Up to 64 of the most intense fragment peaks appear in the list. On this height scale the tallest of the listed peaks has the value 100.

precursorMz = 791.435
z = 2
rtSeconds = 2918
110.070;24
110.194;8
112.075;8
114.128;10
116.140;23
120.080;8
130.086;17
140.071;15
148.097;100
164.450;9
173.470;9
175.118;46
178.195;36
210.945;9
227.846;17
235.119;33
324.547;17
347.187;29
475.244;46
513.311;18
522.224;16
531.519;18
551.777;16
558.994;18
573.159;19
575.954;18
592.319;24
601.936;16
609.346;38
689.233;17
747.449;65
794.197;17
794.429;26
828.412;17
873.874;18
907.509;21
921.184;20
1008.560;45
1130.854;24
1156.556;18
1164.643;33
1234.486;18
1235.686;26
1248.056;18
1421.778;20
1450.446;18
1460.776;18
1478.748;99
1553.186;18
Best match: (+32.06)-AGGEAGVTLGQPHLSR
ID confidence: 90%
PTMs: a deuterated dimethyl label on the N-terminus | Formula: C67H108[2H]4N22O22 | Theoretical neutral mass: 1580.8573 Da | Bond coverage: 9 of 15 | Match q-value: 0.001
Peak labels: 175.118 = y1, 609.346 = y5, 794.429 = y7, 907.509 = y8, 1008.560 = y9, 1164.643 = y11, 1235.686 = y12, 1478.748 = y15, 347.187 = b4, 475.244 = b6, 592.319 = y5-NH3, 1460.776 = y15-H2O, 235.119 = int. PH, 110.070 = imm H

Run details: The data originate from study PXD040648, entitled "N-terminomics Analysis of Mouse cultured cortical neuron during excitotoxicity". The sample derives from Mus musculus. Experimental condition: strain: C57BL/6; material: primary cortical neurons (embryonic, 7 days in vitro); medium: neurobasal medium with B27; extract: N-terminal peptide enrichment (TAILS); fraction: fraction 2. The protease here was trypsin. Mass spectrometer: LTQ Orbitrap. Fragmentation method: HCD.